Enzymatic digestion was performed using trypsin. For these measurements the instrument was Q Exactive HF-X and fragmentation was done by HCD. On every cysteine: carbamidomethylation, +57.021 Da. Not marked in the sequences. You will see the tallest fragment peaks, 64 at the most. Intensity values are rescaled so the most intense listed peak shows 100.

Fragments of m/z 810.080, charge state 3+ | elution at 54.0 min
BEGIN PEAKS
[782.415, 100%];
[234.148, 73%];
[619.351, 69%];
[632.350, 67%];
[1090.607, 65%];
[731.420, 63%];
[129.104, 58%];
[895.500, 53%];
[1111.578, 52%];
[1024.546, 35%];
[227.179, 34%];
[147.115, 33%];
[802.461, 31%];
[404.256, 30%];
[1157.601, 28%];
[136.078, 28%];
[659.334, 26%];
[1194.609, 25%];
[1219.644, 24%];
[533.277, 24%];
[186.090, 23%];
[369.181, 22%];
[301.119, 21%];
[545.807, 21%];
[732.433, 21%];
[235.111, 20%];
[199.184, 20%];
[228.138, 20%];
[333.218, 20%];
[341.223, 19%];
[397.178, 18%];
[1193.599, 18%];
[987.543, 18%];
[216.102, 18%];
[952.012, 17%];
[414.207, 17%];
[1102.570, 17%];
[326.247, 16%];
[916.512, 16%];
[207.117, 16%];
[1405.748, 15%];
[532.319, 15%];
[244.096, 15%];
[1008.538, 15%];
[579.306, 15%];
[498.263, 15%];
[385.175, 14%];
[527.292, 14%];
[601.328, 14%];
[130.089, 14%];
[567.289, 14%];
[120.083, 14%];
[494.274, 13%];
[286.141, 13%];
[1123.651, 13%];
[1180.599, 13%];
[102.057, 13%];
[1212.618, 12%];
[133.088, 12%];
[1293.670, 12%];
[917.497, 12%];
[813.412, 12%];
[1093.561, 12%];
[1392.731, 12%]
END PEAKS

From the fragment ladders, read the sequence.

The precursor ion at m/z 810.080 carries charge 3+, so its neutral mass is 2427.218 Da.

y fragments, read from the C-terminus, starting with one water and one proton (19.018):
y1 147.115: +128.097 = K
y2 234.148: +87.033 = S
y3 333.218: +99.070 = V
y4 404.256: +71.038 = A
y5 532.319: +128.063 = Q
y6 619.351: +87.032 = S
y7 782.415: +163.064 = Y
y8 895.500: +113.085 = L/I
y9 1024.546: +129.046 = E
y10 1111.578: +87.032 = S
y11 1212.618: +101.040 = T
Beyond the last y ion, up to the whole peptide (MH+): 1215.61 = an unread stretch

b ladder, read from the N-terminal end, beginning with a proton (1.007):
b 533.277: +532.270 = an unread stretch
b 632.350: +99.073 = V
b 731.420: +99.070 = V
b 802.461: +71.041 = A
b 987.543: +185.082 = possibly A + N, or G + Q (order not shown)
b 1102.570: +115.027 = D

Between the cleavages of b 1102.570 and y 1212.618, by the precursor mass: 114.04 = N

Putting the steps together: <532.270>VVA<185.082>DNTSELYSQAVSK. This is not a full sequence. Read L as L or I.

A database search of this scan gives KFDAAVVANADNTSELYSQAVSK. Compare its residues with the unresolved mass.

532.270 = KFDAA (calculated 532.265)
185.082 = NA (calculated 185.080)
Whole peptide: calculated 2427.192 Da, measured 2427.218.

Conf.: 99%
Peak annotations:
  782.42 y7
  234.15 y2
  619.35 y6
  632.35 b6
  731.42 b7
  129.10 y1-H2O
  895.50 y8
  1111.58 y10
  1024.55 y9
  147.12 y1
  802.46 b8
  404.26 y4
  136.08 imm Y
  659.33 b13++
  1194.61 y11-H2O
  533.28 b5
  186.09 int AN
  301.12 int NAD
  333.22 y3
  341.22 int AAVV
  987.54 b10
  216.10 int NT
  1102.57 b11
  532.32 y5
  130.09 y1-NH3
  120.08 imm F
  494.27 b10++
  102.06 imm E
  1212.62 y11
  1093.56 y10-H2O